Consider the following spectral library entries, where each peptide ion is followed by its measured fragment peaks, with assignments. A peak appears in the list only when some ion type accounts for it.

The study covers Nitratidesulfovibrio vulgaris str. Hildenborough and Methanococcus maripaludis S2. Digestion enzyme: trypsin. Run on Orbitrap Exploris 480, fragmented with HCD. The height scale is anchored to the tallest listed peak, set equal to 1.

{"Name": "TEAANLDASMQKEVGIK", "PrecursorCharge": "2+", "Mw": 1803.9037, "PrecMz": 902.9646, "mz_array": [129.103, 130.087, 147.113, 203.104, 231.098, 257.126, 260.198, 302.136, 317.220, 373.173, 416.289, 469.206, 470.190, 487.215, 527.323, 545.331, 582.292, 583.278, 600.302, 659.859, 673.430, 715.331, 716.878, 752.399, 779.408, 787.917, 801.489, 893.966, 894.456, 932.528, 1019.561, 1090.597, 1187.615, 1188.596, 1205.625, 1318.711, 1432.753, 1488.719, 1503.799, 1574.828], "intensity_array": [0.16, 0.07, 0.23, 0.20, 0.52, 0.12, 0.07, 0.64, 0.35, 0.22, 0.25, 0.12, 0.18, 0.18, 0.08, 0.17, 0.10, 0.15, 0.19, 0.06, 0.14, 0.10, 0.20, 0.21, 0.07, 0.39, 0.14, 0.10, 0.25, 0.18, 0.41, 0.45, 0.08, 0.07, 1.00, 0.31, 0.30, 0.09, 0.08, 0.06], "ann": ["y1-H2O", "y1-NH3", "y1", "a2", "b2", "internal AAN", "y2", "b3", "y3", "b4", "y4", "b5-H2O", "b5-NH3", "b5", "y5-H2O", "y5", "b6-H2O", "b6-NH3", "b6", "y12 2+", "y6", "b7", "y13 2+", "y14 2+", "y15-NH3 2+", "y15 2+", "y7", "p-H2O 2+", "p-NH3 2+", "y8", "y9", "y10", "y11-H2O", "y11-NH3", "y11", "y12", "y13", "b14", "y14", "y15"]}
Confidence in the match: 99%

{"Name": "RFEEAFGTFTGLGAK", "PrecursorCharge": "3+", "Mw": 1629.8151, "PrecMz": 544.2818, "mz_array": [102.055, 120.081, 129.103, 130.087, 147.113, 159.077, 275.173, 347.201, 388.255, 388.720, 417.232, 433.221, 445.281, 490.766, 534.270, 538.276, 538.613, 546.327, 562.264, 605.305, 615.294, 633.301, 675.383, 693.394, 752.376, 780.370, 794.443, 809.398, 833.452, 837.392, 851.466, 920.424, 980.530], "intensity_array": [0.06, 1.00, 0.13, 0.03, 0.05, 0.03, 0.11, 0.04, 0.05, 0.07, 0.13, 0.09, 0.20, 0.04, 0.03, 0.04, 0.05, 0.41, 0.38, 0.15, 0.04, 0.86, 0.03, 0.29, 0.11, 0.21, 0.10, 0.03, 0.20, 0.19, 0.23, 0.07, 0.05], "ann": ["immonium E", "immonium F", "y1-H2O", "y1-NH3", "y1", "internal GT", "y3", "y7 2+", "y4", "y8-H2O 2+", "y9-H2O 2+", "b3", "y5", "y10-H2O 2+", "a4", "p-H2O 3+", "p-H2O 3+ isotope", "y6", "b4", "a5", "b5-H2O", "b5", "y7-H2O", "y7", "a6", "b6", "y8", "a7", "y9-H2O", "b7", "y9", "b8-H2O", "y10-H2O"]}
Confidence in the match: 99%

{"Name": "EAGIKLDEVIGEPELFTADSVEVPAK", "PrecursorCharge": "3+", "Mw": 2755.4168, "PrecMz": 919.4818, "mz_array": [102.055, 120.081, 129.103, 130.087, 147.113, 169.098, 171.113, 187.072, 199.108, 201.124, 218.151, 227.103, 229.119, 300.156, 315.204, 340.188, 413.166, 414.272, 487.258, 543.316, 642.381, 729.415, 742.888, 751.892, 838.432, 844.443, 856.441, 915.482, 937.502, 955.510, 1016.529, 1050.579, 1068.593, 1125.623, 1163.598, 1236.644, 1254.661, 1276.689, 1405.720, 1480.756, 1502.782], "intensity_array": [0.09, 0.12, 0.26, 0.05, 0.13, 0.05, 0.05, 0.07, 0.15, 0.05, 0.06, 0.49, 0.04, 0.07, 1.00, 0.35, 0.06, 0.19, 0.08, 0.10, 0.05, 0.14, 0.13, 0.26, 0.05, 0.25, 0.15, 0.33, 0.13, 0.36, 0.47, 0.07, 0.26, 0.11, 0.45, 0.14, 0.55, 0.17, 0.05, 0.06, 0.19], "ann": ["a1", "immonium F", "y1-H2O", "y1-NH3", "y1", "internal PA", "internal GI", "internal GE", "internal EP-CO", "y2-NH3", "y2", "internal EP", "internal LD", "internal IGE", "y3", "internal PEL", "internal GEPE", "y4", "internal PELF", "y5", "y6", "y7", "y14-H2O 2+", "y14 2+", "b8-H2O", "y8", "b8", "y9", "b9-H2O", "b9", "y10", "b10-H2O", "b10", "b11", "y11", "b12-H2O", "b12", "y12", "y13", "b14", "y14"]}
Confidence in the match: 99%

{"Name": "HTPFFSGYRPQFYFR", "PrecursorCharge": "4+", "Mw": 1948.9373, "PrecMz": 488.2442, "mz_array": [110.072, 120.081, 136.076, 175.119, 211.119, 239.115, 305.162, 318.157, 322.187, 336.169, 377.192, 429.221, 455.242, 464.227, 465.226, 483.237, 483.990, 485.251, 507.273, 588.804, 602.309, 608.804, 612.297, 617.314, 630.303, 632.319, 651.824, 652.315, 660.831, 725.359, 734.365, 857.435], "intensity_array": [0.10, 1.00, 0.07, 0.06, 0.02, 0.19, 0.02, 0.02, 0.02, 0.02, 0.02, 0.02, 0.04, 0.02, 0.09, 0.31, 0.02, 0.04, 0.02, 0.10, 0.02, 0.02, 0.04, 0.44, 0.04, 0.03, 0.04, 0.05, 0.72, 0.07, 0.10, 0.11], "ann": ["immonium H", "immonium F", "immonium Y", "y1", "a2", "b2", "y2-NH3", "b3-H2O", "y2", "b3", "internal GYR", "y6 2+", "a4", "internal SGYR", "b4-H2O", "b4", "p-NH3 4+", "y3", "y7 2+", "y8 2+", "a5", "y9-NH3 2+", "b5-H2O", "y9 2+", "b5", "y4", "y10-H2O 2+", "y10-NH3 2+", "y10 2+", "y11-H2O 2+", "y11 2+", "y6"]}
Confidence in the match: 99%